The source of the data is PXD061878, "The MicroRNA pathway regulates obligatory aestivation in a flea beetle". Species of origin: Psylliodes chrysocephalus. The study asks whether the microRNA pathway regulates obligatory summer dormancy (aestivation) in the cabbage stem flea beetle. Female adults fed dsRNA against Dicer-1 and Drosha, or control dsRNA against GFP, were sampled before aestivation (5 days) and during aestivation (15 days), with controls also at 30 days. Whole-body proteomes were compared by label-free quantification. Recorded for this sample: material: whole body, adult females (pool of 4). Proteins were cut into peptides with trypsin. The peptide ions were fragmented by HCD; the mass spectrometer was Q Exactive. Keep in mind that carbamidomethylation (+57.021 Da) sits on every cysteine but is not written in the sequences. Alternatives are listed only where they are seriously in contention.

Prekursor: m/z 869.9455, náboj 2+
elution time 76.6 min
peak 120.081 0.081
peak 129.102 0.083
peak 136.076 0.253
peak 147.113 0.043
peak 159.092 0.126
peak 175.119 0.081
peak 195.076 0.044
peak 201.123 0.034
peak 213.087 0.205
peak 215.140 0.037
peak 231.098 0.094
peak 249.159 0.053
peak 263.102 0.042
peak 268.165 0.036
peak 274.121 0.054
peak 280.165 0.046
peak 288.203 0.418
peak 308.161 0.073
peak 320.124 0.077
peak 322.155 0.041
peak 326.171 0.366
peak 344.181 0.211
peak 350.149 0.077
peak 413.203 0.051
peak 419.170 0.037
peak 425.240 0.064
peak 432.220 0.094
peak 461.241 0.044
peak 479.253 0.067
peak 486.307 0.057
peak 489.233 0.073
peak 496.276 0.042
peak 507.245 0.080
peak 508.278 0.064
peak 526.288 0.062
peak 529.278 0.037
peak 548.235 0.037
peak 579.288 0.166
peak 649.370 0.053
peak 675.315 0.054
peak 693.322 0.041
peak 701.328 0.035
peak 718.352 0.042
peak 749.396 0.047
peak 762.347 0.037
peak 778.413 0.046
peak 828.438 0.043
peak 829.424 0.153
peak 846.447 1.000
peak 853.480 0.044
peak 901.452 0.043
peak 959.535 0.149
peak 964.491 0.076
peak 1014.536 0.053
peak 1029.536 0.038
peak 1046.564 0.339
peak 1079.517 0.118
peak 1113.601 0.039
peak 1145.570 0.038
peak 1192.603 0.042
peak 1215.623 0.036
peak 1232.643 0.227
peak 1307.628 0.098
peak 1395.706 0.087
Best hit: ETLYWSLPGIFNGNK
Confidence in the match: 99%
Mods: none
Elemental formula: C82H119N19O23
Precursor error: +2.2 ppm
Bond coverage: 10 of 14
Source protein: Basement membrane-specific heparan sulfate proteoglycan core protein (PSYICH_LOCUS13547, A0A9P0D2X8)
Position in protein: 2229-2243
Residues the ladder does not order: E1-T2, G9-I10, N12-N14
Marked peaks: 120.081 F immonium, 129.102 y1-H2O, 136.076 Y immonium, 147.113 y1, 159.092 W immonium, 201.123 SL internal, 213.087 b2-H2O, 215.140 TL internal, 231.098 b2, 268.165 LPG internal, 322.155 YW-CO internal, 326.171 b3-H2O, 344.181 b3, 350.149 YW internal, 432.220 y4, 479.253 a4, 489.233 b4-H2O, 507.245 b4, 529.278 PGIFN internal, 579.288 y5, 675.315 b5-H2O, 693.322 b5, 749.396 y7, 762.347 b6-H2O, 829.424 y8-NH3, 846.447 y8, 959.535 y9, 1029.536 y10-NH3, 1046.564 y10, 1215.623 y11-NH3, 1232.643 y11, 1395.706 y12